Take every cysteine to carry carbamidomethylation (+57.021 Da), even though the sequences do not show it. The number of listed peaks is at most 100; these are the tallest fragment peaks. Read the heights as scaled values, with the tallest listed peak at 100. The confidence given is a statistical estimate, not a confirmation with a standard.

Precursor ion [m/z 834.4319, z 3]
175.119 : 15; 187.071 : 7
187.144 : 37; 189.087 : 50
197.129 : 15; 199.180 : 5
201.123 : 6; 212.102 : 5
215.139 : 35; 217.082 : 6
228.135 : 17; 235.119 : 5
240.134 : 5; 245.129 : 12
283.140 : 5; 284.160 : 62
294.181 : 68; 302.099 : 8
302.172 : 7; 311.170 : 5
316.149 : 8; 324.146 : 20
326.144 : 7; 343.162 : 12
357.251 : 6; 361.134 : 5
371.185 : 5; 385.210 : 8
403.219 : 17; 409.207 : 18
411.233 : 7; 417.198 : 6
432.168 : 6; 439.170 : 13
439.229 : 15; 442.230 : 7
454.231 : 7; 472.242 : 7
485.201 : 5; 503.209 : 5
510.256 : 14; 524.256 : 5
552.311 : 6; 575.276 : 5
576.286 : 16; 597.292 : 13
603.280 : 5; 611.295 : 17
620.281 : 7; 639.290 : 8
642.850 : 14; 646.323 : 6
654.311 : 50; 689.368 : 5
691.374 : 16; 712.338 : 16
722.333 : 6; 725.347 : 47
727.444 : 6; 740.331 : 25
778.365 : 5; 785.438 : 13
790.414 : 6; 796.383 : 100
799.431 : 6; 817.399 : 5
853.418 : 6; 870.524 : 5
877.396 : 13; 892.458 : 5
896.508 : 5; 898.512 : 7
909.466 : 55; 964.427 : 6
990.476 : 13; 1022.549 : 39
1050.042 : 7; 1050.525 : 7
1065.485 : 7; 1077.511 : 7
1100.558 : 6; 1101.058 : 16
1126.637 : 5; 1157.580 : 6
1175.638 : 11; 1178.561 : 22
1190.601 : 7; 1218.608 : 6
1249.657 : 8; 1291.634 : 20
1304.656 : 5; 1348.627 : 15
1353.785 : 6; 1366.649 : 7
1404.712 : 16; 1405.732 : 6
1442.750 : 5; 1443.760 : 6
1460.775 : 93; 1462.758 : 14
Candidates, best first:
1. STITSLDWHPNNILIAAGSTDFK	90%
Modifications: none
Chemical formula: C112H173N29O36
Calculated mass: 2500.2598 Da
Mass error: +5.6 ppm
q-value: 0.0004
Source protein: Actin-related protein 2/3 complex subunit (DPMN_024500, A0A9D4RBN6)
Location: 144-166
Species: Dreissena polymorpha
Marked peaks:
187.144: int TI-CO
189.087: b(2)
197.129: int TI-H2O
201.123: int SL
212.102: int PN
215.139: int TI
217.082: int TD
228.135: int NI
235.119: int HP
284.160: b(3)-H2O
294.181: y(2)
302.172: b(3)
316.149: int SLD
324.146: int WH
326.144: int PNN
361.134: int GSTD
385.210: b(4)-H2O
403.219: b(4)
409.207: y(3)
417.198: int TSLD
439.170: int DWH
439.229: int PNNI
472.242: b(5)-H2O
510.256: y(4)
552.311: int PNNIL
597.292: y(5)
654.311: y(6)
725.347: y(7)
778.365: y(8)-H2O
790.414: y(15)-H2O++
796.383: y(8)
799.431: y(15)++
892.458: y(16)++
909.466: y(9)
1022.549: y(10)
1050.042: y(19)++
1100.558: y(20)++
1348.627: b(12)-H2O
1366.649: b(12)
1442.750: y(14)-H2O
1443.760: y(14)-NH3
1460.775: y(14)

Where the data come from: Taxon: Dreissena polymorpha. Digestion enzyme: trypsin. The mass spectrometer was Q Exactive HF.